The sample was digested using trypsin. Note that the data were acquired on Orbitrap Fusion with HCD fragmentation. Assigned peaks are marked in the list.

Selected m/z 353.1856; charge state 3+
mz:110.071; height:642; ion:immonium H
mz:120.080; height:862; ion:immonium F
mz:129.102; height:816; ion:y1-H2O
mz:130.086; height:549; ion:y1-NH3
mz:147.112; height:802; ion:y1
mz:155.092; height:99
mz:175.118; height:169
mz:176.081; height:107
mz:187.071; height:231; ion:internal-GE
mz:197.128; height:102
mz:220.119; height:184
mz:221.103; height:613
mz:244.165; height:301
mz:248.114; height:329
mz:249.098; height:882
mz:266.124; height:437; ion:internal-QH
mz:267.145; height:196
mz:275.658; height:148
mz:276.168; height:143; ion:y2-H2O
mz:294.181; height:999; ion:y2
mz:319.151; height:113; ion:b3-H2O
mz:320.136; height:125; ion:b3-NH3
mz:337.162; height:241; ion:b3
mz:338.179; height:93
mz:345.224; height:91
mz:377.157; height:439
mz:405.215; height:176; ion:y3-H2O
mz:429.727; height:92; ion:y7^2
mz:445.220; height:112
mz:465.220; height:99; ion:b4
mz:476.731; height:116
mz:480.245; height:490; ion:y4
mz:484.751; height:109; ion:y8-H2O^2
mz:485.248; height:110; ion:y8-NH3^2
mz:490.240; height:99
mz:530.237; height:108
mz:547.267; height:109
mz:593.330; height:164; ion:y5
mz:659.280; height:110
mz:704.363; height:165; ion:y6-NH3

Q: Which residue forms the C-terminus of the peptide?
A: Lysine, i.e. K.

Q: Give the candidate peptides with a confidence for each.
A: {"AQHQLGEFK": "99%"}